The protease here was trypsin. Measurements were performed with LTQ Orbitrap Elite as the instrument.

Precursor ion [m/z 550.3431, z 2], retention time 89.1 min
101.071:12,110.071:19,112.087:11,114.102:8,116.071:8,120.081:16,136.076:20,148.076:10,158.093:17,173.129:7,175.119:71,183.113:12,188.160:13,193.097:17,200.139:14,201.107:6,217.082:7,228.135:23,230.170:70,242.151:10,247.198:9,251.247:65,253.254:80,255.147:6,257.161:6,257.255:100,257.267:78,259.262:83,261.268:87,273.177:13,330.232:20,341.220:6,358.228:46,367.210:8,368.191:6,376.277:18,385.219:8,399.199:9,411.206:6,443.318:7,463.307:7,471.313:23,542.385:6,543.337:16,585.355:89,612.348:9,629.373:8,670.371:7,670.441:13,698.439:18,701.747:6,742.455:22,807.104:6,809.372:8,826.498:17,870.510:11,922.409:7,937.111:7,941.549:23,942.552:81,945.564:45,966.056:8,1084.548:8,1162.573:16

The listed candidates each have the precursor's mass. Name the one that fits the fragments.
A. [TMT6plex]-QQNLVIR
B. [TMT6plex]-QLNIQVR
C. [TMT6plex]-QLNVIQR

It is B, [TMT6plex]-QLNIQVR.

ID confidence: 0.98
Fragment assignments: 585.355 b3, 175.119 y1, 230.170 tag ion, 358.228 b1, 471.313 b2, 742.455 y6, 330.232 a1, 698.439 b4, 826.498 b5, 158.093 y1-NH3, 670.441 a4, 101.071 imm. Q, 112.087 imm. R-NH3, 612.348 y5-NH3, 385.219 y3-NH3, 629.373 y5, 443.318 a2, 341.220 LNI internal, 257.161 y2-NH3